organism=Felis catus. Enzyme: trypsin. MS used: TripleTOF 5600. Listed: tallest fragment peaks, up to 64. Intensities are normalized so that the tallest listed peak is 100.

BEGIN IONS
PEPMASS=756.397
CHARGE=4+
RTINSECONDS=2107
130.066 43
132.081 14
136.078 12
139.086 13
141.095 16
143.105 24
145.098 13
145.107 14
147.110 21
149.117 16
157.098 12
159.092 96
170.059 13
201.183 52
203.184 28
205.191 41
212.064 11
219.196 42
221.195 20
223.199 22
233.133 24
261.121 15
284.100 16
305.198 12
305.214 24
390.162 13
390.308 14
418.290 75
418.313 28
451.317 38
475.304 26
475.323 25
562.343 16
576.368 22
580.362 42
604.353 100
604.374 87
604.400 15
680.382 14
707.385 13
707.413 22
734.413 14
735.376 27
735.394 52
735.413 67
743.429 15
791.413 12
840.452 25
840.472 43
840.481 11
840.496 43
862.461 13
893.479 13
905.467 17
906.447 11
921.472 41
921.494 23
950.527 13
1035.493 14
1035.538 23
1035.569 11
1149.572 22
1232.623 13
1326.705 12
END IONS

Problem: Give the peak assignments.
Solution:
* 136.078 = imm Y
* 159.092 = imm W
* 305.214 = whole tag
* 390.308 = a1
* 418.290 = b1
* 451.317 = y1
* 475.323 = b2
* 562.343 = y2-H2O
* 576.368 = a3
* 580.362 = y2
* 604.353 = b3
* 707.413 = a4
* 735.394 = b4
* 743.429 = y3
* 840.481 = y4
* 921.472 = b5
* 950.527 = y5-H2O
* 1035.538 = b6
* 1149.572 = b7
* 1232.623 = b8-H2O

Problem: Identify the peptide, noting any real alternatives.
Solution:
1. (itraq8)-LGEMWNNTAADDK(itraq8)QPYEK(itraq8), 0.99

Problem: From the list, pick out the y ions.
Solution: y1, y2, y3 and y4.

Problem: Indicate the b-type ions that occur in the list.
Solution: b1, b2, b3, b4, b5, b6 and b7.